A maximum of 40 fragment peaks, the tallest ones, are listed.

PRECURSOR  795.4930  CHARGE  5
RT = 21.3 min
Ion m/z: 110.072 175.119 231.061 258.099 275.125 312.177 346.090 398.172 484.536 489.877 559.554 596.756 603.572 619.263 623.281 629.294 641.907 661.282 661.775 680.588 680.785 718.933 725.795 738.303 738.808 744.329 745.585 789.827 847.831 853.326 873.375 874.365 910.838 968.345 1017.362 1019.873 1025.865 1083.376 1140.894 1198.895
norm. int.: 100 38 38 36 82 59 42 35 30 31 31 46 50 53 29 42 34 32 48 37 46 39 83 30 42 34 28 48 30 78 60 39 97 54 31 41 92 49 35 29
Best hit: HHTQDHQGHNEEQDDDDDDDDDDEDKEDSTEHR 0.99
Modified residues: none
Theoretical neutral mass: 3972.4319 Da
Explained intensity: 80%
Cleavages seen: 20 of 32
Protein match: Histidine-rich calcium-binding protein (Hrc, Q9WVE4)
Stretches of unproven order: T3-D5, H6-N10, E24-K26, S29-E31
Ion assignments:
ion	m/z
immonium H	110.07
y1	175.12
DD internal	231.06
b2	275.13
y2	312.18
DDD internal	346.09
b10^3	398.17
b10^2	596.76
b15^3	603.57
b5	619.26
y10^2	623.28
y5	629.29
b16^3	641.91
b11^2	661.28
y11^2	680.79
b12^2	725.80
y12^2	738.30
y12^2 M+1	738.81
y6	744.33
b13^2	789.83
y14^2	853.33
y7	873.38
y15^2	910.84
y16^2	968.35
y17-NH3^2	1017.36
b17^2	1019.87
y17^2	1025.87
y18^2	1083.38
y19^2	1140.89

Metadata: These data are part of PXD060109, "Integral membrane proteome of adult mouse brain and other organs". The sample comes from Mus musculus. Sample details: genotype: wild type; material: heart; extract: integral membrane fraction (carbonate-extracted); time: adult. Peptides were produced with trypsin as the protease.